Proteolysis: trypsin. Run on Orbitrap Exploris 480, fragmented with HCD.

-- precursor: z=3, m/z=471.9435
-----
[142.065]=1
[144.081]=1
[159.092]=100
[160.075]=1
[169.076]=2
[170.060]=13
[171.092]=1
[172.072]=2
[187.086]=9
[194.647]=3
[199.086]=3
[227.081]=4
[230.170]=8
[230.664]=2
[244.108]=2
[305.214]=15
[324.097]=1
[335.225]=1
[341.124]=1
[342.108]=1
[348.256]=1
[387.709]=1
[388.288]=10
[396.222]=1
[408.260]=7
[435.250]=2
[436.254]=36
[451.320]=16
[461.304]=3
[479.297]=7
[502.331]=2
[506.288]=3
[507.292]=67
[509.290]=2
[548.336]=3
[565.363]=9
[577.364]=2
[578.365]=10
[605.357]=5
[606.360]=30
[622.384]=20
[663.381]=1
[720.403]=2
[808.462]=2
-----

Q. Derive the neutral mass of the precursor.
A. 1412.809 Da, calculated as (m/z − 1.00728) × 3.

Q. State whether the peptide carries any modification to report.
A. Yes, the peptide carries a TMTpro tag on the N-terminus and a TMTpro tag on K7.

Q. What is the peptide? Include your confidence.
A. [TMTpro]-MAVWGNK[TMTpro] [very strong, 99%]

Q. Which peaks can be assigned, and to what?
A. W immonium (159.092), internal GN (172.072), internal WG (244.108), whole tag (305.214), y4-NH3++ (396.222), a1+ (408.260), b1+ (436.254), y1+ (451.320), a2+ (479.297), b2+ (507.292), y2-NH3+ (548.336), y2+ (565.363), a3+ (578.365), y3-NH3+ (605.357), b3+ (606.360), y3+ (622.384), y4+ (808.462)

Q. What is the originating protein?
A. Glutathione S-transferase Mu 1 (GSTM1, P09488), residues 212 to 218; number of other genes with the same peptide: 1.

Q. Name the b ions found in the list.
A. b1, b2 and b3.

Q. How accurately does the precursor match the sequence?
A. The calculated m/z comes out at 471.9438, for an error of -0.6 ppm.

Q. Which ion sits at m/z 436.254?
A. The peak at m/z 436.254 comes from b1+, that is, the first residue (M), charge 1+.